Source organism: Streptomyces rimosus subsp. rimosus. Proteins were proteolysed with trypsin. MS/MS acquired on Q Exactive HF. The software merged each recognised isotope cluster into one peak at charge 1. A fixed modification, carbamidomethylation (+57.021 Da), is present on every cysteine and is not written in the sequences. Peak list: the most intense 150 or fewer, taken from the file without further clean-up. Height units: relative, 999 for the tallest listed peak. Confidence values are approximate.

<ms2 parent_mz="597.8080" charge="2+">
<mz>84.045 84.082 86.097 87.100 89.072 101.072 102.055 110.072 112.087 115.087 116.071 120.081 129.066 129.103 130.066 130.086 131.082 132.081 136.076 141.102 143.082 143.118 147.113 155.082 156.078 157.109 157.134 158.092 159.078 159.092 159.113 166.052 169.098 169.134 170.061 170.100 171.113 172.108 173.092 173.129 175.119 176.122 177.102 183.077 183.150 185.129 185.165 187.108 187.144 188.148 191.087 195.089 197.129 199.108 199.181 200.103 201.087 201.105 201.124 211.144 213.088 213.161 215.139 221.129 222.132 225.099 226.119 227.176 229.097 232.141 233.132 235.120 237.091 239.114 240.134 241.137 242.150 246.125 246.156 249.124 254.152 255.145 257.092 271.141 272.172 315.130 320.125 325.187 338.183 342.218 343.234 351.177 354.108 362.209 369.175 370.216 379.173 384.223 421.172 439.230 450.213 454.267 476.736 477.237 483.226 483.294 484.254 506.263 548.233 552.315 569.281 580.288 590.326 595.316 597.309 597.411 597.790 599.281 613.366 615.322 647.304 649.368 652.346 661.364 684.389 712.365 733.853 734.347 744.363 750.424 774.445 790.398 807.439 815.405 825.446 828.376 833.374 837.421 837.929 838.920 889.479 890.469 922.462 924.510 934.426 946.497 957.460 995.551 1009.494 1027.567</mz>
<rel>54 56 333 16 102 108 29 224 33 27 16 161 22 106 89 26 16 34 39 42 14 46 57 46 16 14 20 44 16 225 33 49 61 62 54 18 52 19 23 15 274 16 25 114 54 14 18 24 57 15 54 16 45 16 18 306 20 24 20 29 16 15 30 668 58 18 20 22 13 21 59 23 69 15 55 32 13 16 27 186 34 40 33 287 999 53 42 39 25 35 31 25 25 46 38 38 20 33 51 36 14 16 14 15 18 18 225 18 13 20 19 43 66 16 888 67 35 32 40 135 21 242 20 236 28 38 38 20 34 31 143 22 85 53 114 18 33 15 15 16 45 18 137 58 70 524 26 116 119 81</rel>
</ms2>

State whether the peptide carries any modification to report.
No, nothing to report.

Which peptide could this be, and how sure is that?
{"TFGDIANTTVR": "confident"}

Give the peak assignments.
a2 (221.13), y9 (946.50), Imm-L/I (86.10), y1 (175.12), y6 (661.36), b2 (249.12), Imm-F (120.08), y7 (774.45), y5 (590.33), a2 isotope (222.13), b4 (421.17), y8 (889.48), y1-NH3 (158.09), int(FGD) (320.13), Imm-R-NH3 (112.09), y1 isotope (176.12), Imm-L/I isotope (87.10), y1-H2O (157.11)

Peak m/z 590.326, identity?
The signal at m/z 590.326 corresponds to y5, namely the last 5 residues (NTTVR), charge 1+.